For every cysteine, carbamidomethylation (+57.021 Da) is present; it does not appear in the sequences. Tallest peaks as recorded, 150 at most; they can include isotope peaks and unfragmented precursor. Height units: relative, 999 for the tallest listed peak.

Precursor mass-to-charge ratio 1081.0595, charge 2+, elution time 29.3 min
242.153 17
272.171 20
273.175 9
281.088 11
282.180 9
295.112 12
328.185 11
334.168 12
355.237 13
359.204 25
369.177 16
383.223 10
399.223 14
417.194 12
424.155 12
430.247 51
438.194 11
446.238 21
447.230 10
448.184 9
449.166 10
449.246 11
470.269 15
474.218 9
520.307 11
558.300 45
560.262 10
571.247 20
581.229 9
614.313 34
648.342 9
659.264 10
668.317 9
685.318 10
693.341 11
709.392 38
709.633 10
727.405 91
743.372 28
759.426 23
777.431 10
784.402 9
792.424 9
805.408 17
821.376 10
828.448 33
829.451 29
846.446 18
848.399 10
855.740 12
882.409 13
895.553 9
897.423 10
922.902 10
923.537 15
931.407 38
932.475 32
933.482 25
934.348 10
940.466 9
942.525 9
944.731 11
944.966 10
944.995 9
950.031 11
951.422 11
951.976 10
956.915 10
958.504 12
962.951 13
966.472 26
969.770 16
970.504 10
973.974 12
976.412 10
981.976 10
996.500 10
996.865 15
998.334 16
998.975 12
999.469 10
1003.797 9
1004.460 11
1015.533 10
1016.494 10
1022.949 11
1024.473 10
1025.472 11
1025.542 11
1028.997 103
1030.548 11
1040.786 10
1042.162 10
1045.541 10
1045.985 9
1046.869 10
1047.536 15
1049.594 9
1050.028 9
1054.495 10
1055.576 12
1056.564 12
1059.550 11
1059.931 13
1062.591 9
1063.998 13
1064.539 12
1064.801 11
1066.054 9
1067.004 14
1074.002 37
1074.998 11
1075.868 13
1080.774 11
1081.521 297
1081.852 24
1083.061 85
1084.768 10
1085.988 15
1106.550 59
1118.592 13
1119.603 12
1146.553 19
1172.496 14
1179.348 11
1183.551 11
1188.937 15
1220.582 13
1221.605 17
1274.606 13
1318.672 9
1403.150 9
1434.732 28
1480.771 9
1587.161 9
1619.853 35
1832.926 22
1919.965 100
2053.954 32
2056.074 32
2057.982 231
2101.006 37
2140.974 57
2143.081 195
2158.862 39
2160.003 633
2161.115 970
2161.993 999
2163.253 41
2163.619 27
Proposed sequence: LQLDGSLTLNSSSSSLQASPR
Assignment confidence: 0.90
Lower-ranked matches: nothing close
Mods: none
Calculated monoisotopic mass: 2160.1022 Da
Intensity explained: 29%
Organism: Mus musculus
Precursor neutral mass: 2160.104 Da
Order not fixed by the main ion series: L1-Q2, G5-S6, S13-L16, P20-R21
Fragment ions:
2161.115 parent
1919.965 y19
727.405 b7
1106.550 y11
430.247 y4
558.300 y5
709.392 b7-H2O
614.313 b6
828.448 b8
932.475 y9
829.451 b8 M+1
1434.732 y14
933.482 y9 M+1
359.204 y3
272.171 y2
846.446 y17²⁺
242.153 b2
923.537 b9-H2O
470.269 b4
1220.582 y12
355.237 b3
1055.576 b10
951.976 y19-NH3²⁺
1015.533 y20-H2O²⁺
273.175 y2 M+1

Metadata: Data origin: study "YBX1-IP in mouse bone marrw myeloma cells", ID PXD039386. The sample material stems from Mus musculus. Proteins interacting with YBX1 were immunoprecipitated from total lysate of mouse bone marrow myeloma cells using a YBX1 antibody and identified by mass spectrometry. Cell lysis, YBX1 immunoprecipitation, SDS-PAGE, in-gel reduction (DTT), alkylation (iodoacetamide) and trypsin digestion, peptide extraction with acetonitrile/formic acid; LC-MS/MS on Q Exactive HF. Recorded for this sample: material: bone marrow myeloma cells; treatment: immunoprecipitation with anti-YBX1 antibody; extract: YBX1 immunoprecipitate, in-gel trypsin digest. The sample was digested using trypsin. MS2 spectra: CID, acquired on Q Exactive HF.